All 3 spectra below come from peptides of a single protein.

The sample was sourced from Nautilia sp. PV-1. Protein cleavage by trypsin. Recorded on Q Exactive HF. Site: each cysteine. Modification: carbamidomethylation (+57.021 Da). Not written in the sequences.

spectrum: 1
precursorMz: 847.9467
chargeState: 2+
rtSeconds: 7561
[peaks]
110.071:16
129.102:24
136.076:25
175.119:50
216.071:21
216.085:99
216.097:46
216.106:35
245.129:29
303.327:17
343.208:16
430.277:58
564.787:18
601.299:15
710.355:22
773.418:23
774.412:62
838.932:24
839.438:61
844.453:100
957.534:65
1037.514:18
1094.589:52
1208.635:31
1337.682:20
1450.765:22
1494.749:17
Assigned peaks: y1 = 175.119, y4 = 430.277, y7 = 773.418, y8 = 844.453, y9 = 957.534, y10 = 1094.589, y11 = 1208.635, y12 = 1337.682, y13 = 1450.765, y14(2+) = 774.412, b2 = 245.129, b5 = 601.299, b9 = 1037.514, prec-NH3(2+) = 839.438, imm. H = 110.071
Best hit: FPIENHLADIDALAR
Certainty: 0.99

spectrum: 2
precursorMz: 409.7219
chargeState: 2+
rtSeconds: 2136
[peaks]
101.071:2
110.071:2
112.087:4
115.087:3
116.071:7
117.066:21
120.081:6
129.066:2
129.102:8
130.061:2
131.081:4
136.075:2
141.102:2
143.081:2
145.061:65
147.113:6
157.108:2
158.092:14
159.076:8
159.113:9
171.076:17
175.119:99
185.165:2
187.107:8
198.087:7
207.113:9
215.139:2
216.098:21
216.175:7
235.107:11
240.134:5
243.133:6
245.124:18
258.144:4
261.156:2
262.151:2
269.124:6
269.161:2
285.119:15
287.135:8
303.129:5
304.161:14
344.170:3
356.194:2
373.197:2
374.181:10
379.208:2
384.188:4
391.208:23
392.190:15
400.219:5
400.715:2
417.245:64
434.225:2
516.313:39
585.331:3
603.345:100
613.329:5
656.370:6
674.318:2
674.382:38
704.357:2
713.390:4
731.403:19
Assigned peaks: y1 = 175.119, y2 = 304.161, y3 = 417.245, y4 = 516.313, y5 = 603.345, y6 = 674.382, y7 = 731.403, b2 = 145.061, b3 = 216.098, b4 = 303.129, y1-H2O = 157.108, y1-NH3 = 158.092, y2-NH3 = 287.135, y3-NH3 = 400.219, y5-H2O = 585.331, y6-H2O = 656.370, y7-H2O = 713.390, b3-H2O = 198.087, b4-H2O = 285.119, b5-H2O = 384.188, a2 = 117.066, prec-H2O(2+) = 400.715, int(GA-CO) = 101.071, int(GA) = 129.066, int(AS-CO) = 131.081, int(AS) = 159.076, int(SV-CO) = 159.113, int(SV) = 187.107, int(IE-CO) = 215.139, int(ASV-H2O) = 240.134, int(IE) = 243.133, int(ASV) = 258.144, imm. R-NH3 = 112.087
Best hit: SGASVIER
Certainty: 0.99

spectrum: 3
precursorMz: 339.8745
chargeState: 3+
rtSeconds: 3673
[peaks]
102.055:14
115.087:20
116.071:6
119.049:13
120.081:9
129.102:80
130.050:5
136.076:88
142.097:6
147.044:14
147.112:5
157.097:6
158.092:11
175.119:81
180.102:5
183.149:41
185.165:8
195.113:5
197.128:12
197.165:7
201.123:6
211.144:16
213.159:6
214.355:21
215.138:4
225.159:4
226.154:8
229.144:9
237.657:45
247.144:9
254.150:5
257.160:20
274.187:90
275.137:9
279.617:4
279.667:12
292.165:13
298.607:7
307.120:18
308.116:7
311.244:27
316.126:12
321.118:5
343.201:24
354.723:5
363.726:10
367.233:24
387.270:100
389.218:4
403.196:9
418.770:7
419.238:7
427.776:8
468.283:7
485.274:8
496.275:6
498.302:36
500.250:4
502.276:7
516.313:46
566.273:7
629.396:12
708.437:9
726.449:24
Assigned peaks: y1 = 175.119, y2 = 274.187, y3 = 387.270, y4 = 516.313, y5 = 629.396, y6 = 726.449, y6(2+) = 363.726, y7(2+) = 427.776, b2 = 292.165, b3 = 389.218, b3(2+) = 195.113, y1-NH3 = 158.092, y2-NH3 = 257.160, y4-H2O = 498.302, y6-H2O = 708.437, y6-H2O(2+) = 354.723, y7-H2O(2+) = 418.770, b2-NH3 = 275.137, b4-NH3 = 485.274, int(PI-CO) = 183.149, int(IV-CO) = 185.165, int(PI) = 211.144, int(IV) = 213.159, int(KP) = 226.154, int(KPIE) = 468.283, imm. E = 102.055, imm. Y = 136.076
Best hit: YKPIEIVR
Certainty: 0.99

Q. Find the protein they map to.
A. Acetolactate synthase small subunit (ilvN, B9L9A5, Nautilia profundicola).

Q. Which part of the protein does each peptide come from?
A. FPIENHLADIDALAR (89-103), YKPIEIVR (138-145), SGASVIER (146-153).

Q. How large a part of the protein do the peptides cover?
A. 31/153 residues (20%).